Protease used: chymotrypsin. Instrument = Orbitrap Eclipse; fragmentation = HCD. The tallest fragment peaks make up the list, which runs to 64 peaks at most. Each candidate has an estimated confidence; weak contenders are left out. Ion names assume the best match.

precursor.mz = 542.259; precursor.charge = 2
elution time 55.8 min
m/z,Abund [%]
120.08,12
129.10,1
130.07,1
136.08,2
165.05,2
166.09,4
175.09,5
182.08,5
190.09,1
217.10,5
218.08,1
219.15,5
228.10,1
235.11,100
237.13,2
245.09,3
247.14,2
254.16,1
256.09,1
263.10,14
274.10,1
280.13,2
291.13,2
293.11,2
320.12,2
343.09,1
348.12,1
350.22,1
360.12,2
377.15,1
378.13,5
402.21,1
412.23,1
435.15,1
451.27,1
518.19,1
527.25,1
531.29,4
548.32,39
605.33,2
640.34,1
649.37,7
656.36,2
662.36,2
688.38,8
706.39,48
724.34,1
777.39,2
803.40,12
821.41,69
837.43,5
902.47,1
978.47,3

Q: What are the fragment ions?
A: Imm-F at 120.08, Imm-Y at 136.08, y1 at 182.08, a2 at 235.11, b2-H2O at 245.09, internal-PR at 254.16, internal-DGT-H2O at 256.09, b2 at 263.10, internal-DGT at 274.10, internal-FDG at 320.12, b3-H2O at 360.12, b3 at 378.13, y7-H2O^2 at 402.21, internal-GTPR at 412.23, b4 at 435.15, y3 at 451.27, b5-H2O at 518.19, y4-NH3 at 531.29, y4 at 548.32, y5 at 649.37, y6-H2O at 688.38, y6 at 706.39, y7-H2O at 803.40, y7 at 821.41

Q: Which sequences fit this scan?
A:
  DFDGTPRLY [99%]